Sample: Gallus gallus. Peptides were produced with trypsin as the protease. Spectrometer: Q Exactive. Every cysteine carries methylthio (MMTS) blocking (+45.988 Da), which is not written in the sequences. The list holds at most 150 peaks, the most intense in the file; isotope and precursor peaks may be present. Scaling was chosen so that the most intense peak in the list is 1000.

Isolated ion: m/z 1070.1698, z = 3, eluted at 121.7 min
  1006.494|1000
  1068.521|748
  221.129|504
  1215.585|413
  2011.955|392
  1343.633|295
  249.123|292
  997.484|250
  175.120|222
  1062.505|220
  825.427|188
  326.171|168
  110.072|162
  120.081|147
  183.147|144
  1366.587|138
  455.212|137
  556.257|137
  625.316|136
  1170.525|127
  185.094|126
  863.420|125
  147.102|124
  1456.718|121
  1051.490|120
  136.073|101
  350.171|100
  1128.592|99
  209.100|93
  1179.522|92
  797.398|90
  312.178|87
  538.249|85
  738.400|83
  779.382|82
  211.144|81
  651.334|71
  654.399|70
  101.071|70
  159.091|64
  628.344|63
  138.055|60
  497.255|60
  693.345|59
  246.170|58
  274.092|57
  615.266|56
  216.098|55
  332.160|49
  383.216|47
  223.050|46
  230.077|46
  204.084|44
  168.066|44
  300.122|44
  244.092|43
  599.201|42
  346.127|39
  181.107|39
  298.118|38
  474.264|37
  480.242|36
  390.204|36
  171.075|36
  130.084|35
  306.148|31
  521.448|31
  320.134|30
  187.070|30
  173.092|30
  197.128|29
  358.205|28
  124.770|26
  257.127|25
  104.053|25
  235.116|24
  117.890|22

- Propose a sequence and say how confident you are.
  1. TFTTNDSDTTIPIDETLQFNESLQNAHR - firm

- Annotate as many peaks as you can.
  175.12 y1; 312.18 y2; 383.22 y3; 497.26 y4; 625.32 y5; 738.40 y6; 825.43 y7; 1068.52 y9; 1215.59 y10; 1343.63 y11; 1456.72 y12; 779.38 y13^2+; 2011.96 y17; 1006.49 y17^2+; 249.12 b2; 350.17 b3; 1051.49 y9-17; 997.48 y17-18^2+; 332.16 b3-18; 1179.52 b11-18; 221.13 a2; 183.15 internal IP-28; 211.14 internal IP; 216.10 internal TN; 230.08 internal ND; 244.09 internal NE; 326.17 internal PID; 455.21 internal PIDE; 556.26 internal PIDET; 101.07 immonium Q; 110.07 immonium H; 120.08 immonium F

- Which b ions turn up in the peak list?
  b2 and b3.

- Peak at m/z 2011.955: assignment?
  Peak at m/z 2011.955, assigned y17: the last 17 residues (PIDETLQFNESLQNAHR), charge 1+.